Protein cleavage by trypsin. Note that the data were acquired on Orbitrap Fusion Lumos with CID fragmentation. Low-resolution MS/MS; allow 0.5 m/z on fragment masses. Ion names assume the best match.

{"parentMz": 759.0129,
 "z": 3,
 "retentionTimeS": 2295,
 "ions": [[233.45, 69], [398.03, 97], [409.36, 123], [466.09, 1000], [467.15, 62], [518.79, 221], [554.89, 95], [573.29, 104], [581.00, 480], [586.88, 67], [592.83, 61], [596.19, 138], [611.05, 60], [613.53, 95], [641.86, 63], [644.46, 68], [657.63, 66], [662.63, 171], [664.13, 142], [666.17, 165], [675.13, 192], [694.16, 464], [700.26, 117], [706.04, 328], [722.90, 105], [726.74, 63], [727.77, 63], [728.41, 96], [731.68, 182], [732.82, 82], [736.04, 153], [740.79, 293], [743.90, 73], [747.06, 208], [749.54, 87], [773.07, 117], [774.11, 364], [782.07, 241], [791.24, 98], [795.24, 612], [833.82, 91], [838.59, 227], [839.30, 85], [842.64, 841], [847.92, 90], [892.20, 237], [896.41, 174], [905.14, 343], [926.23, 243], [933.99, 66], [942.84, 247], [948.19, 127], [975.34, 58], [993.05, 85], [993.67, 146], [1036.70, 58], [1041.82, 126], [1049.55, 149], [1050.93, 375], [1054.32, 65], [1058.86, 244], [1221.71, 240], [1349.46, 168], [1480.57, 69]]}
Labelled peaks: 466.09 (y4) | 233.45 (y4^2+) | 581.00 (y5 +D) | 694.16 (y6 +L) | 795.24 (y7 +T) | 398.03 (y7^2+) | 926.23 (y8 +M) | 1054.32 (y9 +Q) | 613.53 (y11^2+ +GD) | 664.13 (y12^2+ +T) | 774.11 (y14^2+ +GY) | 842.64 (y15^2+ +H) | 892.20 (y16^2+ +V) | 942.84 (y17^2+ +T) | 993.67 (y18^2+ +T) | 662.63 (y18^3+) | 1058.86 (y19^2+ +M) | 728.41 (b7) | 948.19 (b9 +GY) | 611.05 (b12^2+ +TGD) | 1349.46 (b13 +Q) | 675.13 (b13^2+) | 1480.57 (b14 +M) | 740.79 (b14^2+) | 791.24 (b15^2+ +T) | 847.92 (b16^2+ +L) | 905.14 (b17^2+ +D) | 1050.93 (b20^2+ +GPH) | 833.82 (y15-H2O^2+) | 666.17 (b13-H2O^2+) | 731.68 (b14-H2O^2+) | 896.41 (b17-H2O^2+) | 1041.82 (b20-H2O^2+) | 700.26 (a7 or y19-H2O^3+) | 467.15 (y4 13C)
Possible identities:
- GTMTTVHGYTGDQMTLDGPHR (prob. 0.99)
Chemical formula: C94H147N29O33S2; Theoretical neutral mass: 2274.0158 Da; Matched intensity: 70%; Bond coverage: 15 of 20; Termini: one end was not made by the enzyme